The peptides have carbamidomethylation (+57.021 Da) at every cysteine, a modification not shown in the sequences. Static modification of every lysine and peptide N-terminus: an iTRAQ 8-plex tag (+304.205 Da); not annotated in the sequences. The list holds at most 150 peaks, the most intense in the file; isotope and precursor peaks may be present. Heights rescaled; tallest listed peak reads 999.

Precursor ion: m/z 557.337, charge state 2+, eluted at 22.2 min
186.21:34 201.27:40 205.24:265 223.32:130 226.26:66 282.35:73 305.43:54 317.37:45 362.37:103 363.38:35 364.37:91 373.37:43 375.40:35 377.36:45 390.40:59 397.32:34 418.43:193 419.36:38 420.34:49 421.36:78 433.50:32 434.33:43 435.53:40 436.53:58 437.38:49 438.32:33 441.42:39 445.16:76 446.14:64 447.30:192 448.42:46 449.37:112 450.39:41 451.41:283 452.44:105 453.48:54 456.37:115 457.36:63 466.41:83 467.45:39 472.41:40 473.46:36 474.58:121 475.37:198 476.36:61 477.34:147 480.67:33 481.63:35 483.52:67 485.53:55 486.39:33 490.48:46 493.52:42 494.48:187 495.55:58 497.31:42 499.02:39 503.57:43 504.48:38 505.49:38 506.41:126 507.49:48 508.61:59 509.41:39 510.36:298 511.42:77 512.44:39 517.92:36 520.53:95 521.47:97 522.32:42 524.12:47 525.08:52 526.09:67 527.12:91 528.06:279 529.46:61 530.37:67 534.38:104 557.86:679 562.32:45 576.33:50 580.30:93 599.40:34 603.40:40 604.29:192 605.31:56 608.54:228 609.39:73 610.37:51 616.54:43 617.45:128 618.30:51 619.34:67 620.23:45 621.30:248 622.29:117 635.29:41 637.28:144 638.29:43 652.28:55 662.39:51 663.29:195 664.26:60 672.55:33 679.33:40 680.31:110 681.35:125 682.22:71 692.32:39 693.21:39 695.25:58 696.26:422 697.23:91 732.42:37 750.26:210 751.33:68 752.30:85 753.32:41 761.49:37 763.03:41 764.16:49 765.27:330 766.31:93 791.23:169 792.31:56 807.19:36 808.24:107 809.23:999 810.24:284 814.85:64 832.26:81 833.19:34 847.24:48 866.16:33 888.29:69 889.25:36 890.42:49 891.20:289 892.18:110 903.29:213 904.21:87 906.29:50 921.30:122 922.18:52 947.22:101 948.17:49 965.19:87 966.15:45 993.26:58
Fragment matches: nothing assigned
Interpretation: not identified
Neutral mass: 1112.659 Da

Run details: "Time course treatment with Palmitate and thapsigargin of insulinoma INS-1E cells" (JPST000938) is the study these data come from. This sample is of Rattus rattus origin. Sample details: material: INS-1E insulinoma cells; strain: INS-1E. The digesting enzyme was trypsin. Spectra were recorded on LTQ Orbitrap Velos using CID fragmentation. Expect fragment mass errors of up to 0.5 m/z.